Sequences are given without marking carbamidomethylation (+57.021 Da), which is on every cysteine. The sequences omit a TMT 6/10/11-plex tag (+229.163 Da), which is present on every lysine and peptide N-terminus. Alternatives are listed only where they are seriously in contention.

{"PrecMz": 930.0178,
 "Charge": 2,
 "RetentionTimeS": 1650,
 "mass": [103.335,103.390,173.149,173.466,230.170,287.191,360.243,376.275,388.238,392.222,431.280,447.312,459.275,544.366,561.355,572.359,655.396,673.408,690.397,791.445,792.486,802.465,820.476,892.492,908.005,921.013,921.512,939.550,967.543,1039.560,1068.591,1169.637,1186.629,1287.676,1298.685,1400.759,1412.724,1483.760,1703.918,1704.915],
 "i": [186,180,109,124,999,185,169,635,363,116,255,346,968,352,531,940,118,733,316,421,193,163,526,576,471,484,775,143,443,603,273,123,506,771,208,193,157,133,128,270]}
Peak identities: cleaved tag = 230.170; b1 = 287.191; a2 = 360.243; y1 = 376.275; b2 = 388.238; a3 = 431.280; y2 = 447.312; b3 = 459.275; a4 = 544.366; y3 = 561.355; b4 = 572.359; b5-H2O = 655.396; b5 = 673.408; y4 = 690.397; y5 = 791.445; a6 = 792.486; b6-H2O = 802.465; b6 = 820.476; y6 = 892.492; p-H2O 2+ = 921.013; p-NH3 2+ = 921.512; a7 = 939.550; b7 = 967.543; y7 = 1039.560; b8 = 1068.591; b9 = 1169.637; y8 = 1186.629; y9 = 1287.676; b10 = 1298.685; y10 = 1400.759; b11 = 1412.724; b12 = 1483.760
Top hit: GTAITFFTTENAK
ID confidence: 99%
Mods: only the fixed ones
Theoretical neutral mass: 1858.0242 Da
Precursor mass error: -1.7 ppm
Intensity explained: 90%
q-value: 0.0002
Source protein: ATP-dependent RNA helicase DBP2 (DBP2, G0SFM2)
Location: 476-488
Organism: Chaetomium thermophilum
Neutral mass: 1858.021 Da
Order not shown by the fragments: none

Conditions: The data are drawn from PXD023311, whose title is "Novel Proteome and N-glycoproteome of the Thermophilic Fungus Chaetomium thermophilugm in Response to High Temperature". Material from Thermochaetoides thermophila was analysed. Recorded for this sample: strain: CGMCC 3.17990; material: mycelium; medium: CCM medium; time: 3 days growth; temperature: 30, 50 and 55 °C mixed in one TMT set; fraction: 15. Proteins were subjected to digestion with trypsin. MS instrument: Q Exactive Plus | fragmentation: HCD.